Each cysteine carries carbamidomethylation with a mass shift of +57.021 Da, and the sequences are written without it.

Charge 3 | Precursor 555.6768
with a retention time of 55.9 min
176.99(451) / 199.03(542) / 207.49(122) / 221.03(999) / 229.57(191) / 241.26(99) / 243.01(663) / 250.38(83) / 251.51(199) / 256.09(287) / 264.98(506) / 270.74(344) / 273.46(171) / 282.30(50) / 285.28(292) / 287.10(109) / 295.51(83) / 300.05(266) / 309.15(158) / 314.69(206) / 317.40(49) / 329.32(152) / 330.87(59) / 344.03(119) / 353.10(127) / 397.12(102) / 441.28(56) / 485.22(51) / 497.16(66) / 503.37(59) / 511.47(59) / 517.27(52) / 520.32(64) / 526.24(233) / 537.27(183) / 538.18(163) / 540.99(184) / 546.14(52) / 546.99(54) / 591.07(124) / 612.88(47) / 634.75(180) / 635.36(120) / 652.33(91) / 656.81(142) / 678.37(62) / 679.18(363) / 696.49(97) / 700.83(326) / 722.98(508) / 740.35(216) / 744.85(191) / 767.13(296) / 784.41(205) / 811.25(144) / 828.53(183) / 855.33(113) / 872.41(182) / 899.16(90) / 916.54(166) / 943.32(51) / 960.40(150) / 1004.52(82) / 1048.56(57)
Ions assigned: y4 at 441.28 | y11++ at 634.75 | y12++ +S at 678.37 | b4 at 397.12 | b11++ at 612.88 | a3 at 282.30
Ranked matches:
  IPVSSRTILEQVLPI [0.90]
Precursor mass error: +12.8 ppm
Bonds covered: 3 of 14
Measured neutral mass: 1664.009 Da
Order not fixed by the main ion series: I1-V3, S5-Q11, V12-I15

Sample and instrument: Enzymatic digestion was performed using trypsin. Measurements were performed with LTQ Orbitrap as the instrument. Fragment tolerance: 0.5 m/z.